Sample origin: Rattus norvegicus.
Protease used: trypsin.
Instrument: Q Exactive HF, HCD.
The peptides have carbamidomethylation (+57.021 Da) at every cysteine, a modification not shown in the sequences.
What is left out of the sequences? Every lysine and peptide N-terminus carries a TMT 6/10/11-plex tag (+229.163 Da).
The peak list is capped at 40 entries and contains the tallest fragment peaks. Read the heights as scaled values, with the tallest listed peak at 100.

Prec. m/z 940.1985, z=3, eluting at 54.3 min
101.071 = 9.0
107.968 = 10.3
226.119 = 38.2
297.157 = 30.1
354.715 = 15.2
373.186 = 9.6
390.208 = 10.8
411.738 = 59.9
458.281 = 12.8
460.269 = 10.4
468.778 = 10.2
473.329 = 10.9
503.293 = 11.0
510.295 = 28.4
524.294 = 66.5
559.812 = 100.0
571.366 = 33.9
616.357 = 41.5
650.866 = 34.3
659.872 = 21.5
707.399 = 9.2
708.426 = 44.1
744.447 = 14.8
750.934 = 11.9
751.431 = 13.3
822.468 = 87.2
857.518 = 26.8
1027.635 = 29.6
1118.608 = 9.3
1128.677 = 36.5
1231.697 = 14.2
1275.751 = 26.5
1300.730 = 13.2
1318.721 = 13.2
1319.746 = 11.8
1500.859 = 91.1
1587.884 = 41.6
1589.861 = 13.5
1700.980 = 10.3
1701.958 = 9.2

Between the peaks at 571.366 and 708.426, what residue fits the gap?
The peaks are 137.060 apart, matching histidine (H) with residue mass 137.059.

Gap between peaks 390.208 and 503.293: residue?
Peak-to-peak difference 113.085; matches leucine or isoleucine (L/I), residue mass 113.084.

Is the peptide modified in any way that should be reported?
The answer is no.

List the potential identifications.
1) DIIHNPQALSPQFTGILQLLQSR, 0.99

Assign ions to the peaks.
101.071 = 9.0 imm(Q)
107.968 = 10.3 ?
226.119 = 38.2 int. PQ
297.157 = 30.1 int. PQA
354.715 = 15.2 b4++
373.186 = 9.6 y3-NH3
390.208 = 10.8 y3
411.738 = 59.9 b5++
458.281 = 12.8 b2
460.269 = 10.4 b6++
468.778 = 10.2 ?
473.329 = 10.9 ?
503.293 = 11.0 y4
510.295 = 28.4 ?
524.294 = 66.5 b7++
559.812 = 100.0 b8++
571.366 = 33.9 b3
616.357 = 41.5 b9++
650.866 = 34.3 b10-H2O++
659.872 = 21.5 b10++
707.399 = 9.2 ?
708.426 = 44.1 b4
744.447 = 14.8 y6
750.934 = 11.9 y13++
751.431 = 13.3 y13++ 13C
822.468 = 87.2 b5
857.518 = 26.8 y7
1027.635 = 29.6 y9
1118.608 = 9.3 b8
1128.677 = 36.5 y10
1231.697 = 14.2 b9
1275.751 = 26.5 y11
1300.730 = 13.2 b10-H2O
1318.721 = 13.2 b10
1319.746 = 11.8 ?
1500.859 = 91.1 y13
1587.884 = 41.6 y14
1589.861 = 13.5 ?
1700.980 = 10.3 y15
1701.958 = 9.2 ?

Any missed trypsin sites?
None were missed.

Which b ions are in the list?
b2, b3, b4, b5, b6, b7, b8, b9 and b10.